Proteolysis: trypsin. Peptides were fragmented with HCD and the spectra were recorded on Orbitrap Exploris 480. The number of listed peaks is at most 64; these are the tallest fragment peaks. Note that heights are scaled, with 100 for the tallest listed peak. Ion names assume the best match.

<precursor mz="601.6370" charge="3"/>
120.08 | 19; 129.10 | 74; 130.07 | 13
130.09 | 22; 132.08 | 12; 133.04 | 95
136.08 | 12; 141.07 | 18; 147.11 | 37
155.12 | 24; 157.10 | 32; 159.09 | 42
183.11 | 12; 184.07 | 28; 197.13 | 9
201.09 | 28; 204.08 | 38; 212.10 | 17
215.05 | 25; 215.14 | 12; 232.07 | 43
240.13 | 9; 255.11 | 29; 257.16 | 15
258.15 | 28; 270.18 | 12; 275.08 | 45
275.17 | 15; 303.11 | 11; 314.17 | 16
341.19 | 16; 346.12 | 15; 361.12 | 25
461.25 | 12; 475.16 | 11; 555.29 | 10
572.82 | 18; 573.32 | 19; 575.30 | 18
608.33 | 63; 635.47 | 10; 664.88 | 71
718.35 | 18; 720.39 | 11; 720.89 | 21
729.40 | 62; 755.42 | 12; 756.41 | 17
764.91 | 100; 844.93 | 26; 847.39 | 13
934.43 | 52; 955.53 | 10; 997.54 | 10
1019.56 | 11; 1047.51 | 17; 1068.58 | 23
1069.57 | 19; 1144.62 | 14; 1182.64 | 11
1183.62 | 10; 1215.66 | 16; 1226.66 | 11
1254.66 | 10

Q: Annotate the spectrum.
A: 147.11 y1 +K; 275.17 y2 +Q; 461.25 y3 +W; 575.30 y4 +N; 1144.62 y9; 572.82 y9^2+; 1215.66 y10 +A; 608.33 y10^2+; 664.88 y11^2+ +I; 729.40 y12^2+ +E; 764.91 y13^2+ +A; 844.93 y14^2+ +C(+57.02); 275.08 b2 +(+43.01)-AC(+57.02); 346.12 b3 +A; 475.16 b4 +E; 129.10 y1-H2O; 130.09 y1-NH3; 257.16 y2-H2O; 258.15 y2-NH3; 720.39 y12-H2O^2+; 720.89 y12-NH3^2+; 197.13 internal TI-H2O; 201.09 internal AE; 204.08 internal C(+57.02)A-CO; 215.14 internal TI; 232.07 internal C(+57.02)A; 314.17 internal AEI; 361.12 internal C(+57.02)AE; 133.04 immonium C(cam); 159.09 immonium W; 573.32 y9^2+ isotope

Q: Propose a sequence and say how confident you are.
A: (+43.01)-AC(+57.02)AEIAAQRTINWQK, 0.85

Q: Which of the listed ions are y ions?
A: y1, y2, y3, y4, y9, y10, y11, y12, y13 and y14.

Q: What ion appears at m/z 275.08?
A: m/z 275.08 corresponds to b2, i.e. the first 2 residues (AC), charge 1+.

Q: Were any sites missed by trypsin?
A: The missed-cleavage count is 1, with no cut after R9.

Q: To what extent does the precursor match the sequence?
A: Calculated m/z: 601.6371; error: -0.1 ppm.